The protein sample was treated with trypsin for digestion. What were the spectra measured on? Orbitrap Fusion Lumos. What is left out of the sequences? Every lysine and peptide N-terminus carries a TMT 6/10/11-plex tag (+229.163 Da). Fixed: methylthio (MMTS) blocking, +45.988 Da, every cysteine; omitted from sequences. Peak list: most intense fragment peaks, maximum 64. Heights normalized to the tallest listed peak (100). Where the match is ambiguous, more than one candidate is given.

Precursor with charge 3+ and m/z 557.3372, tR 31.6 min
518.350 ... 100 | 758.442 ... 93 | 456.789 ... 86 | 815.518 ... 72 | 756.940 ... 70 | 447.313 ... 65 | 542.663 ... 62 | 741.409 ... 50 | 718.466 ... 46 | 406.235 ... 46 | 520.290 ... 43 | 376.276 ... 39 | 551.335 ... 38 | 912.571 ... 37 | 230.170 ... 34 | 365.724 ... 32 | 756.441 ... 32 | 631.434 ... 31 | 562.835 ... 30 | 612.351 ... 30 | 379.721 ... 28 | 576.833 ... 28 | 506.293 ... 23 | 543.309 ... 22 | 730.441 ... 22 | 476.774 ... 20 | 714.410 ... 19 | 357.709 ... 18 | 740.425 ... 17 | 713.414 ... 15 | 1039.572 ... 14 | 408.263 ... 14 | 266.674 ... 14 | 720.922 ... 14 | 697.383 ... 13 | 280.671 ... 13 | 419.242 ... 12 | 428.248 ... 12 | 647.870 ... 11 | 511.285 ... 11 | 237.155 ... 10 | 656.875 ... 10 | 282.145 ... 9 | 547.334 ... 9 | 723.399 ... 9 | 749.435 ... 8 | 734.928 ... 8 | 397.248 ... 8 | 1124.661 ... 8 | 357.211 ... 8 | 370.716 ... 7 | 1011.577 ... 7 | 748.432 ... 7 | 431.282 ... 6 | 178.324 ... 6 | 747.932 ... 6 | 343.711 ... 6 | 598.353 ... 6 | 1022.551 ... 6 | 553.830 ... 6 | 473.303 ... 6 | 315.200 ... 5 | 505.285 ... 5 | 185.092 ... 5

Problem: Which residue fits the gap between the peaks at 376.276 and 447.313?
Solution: Observed 71.037, residue mass 71.037, matched to alanine (A).

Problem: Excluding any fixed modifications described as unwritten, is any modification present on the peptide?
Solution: No, none.

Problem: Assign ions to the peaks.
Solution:
SP internal: 185.09
intact tag: 230.17
b2^2: 237.16
b3^2: 280.67
PPS internal: 282.15
b5-H2O^2: 370.72
y1: 376.28
b5^2: 379.72
y6^2: 408.26
b6-H2O^2: 419.24
b6^2: 428.25
y2: 447.31
y7^2: 456.79
b2: 473.30
b7^2: 476.77
b8-H2O^2: 511.29
y3: 518.35
b8^2: 520.29
b3-NH3: 543.31
precursor-H2O^3: 551.34
b9^2: 576.83
b10^2: 612.35
y4: 631.43
b11^2: 647.87
y5: 718.47
a5: 730.44
b5-H2O: 740.43
b5-NH3: 741.41
b5: 758.44
y6: 815.52
y7: 912.57
a8: 1011.58
b8-NH3: 1022.55
b8: 1039.57

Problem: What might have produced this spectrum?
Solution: SRSPTPPSIAAK
Conf.: near certain
Runners-up: none

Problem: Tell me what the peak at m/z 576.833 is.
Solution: The annotation at m/z 576.833 is b9^2, which stands for the first 9 residues (SRSPTPPSI), charge 2+.

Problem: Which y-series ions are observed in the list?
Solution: y1, y2, y3, y4, y5, y6 and y7.

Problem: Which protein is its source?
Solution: Titin (Ttn, A2ASS6), residues 262 to 273.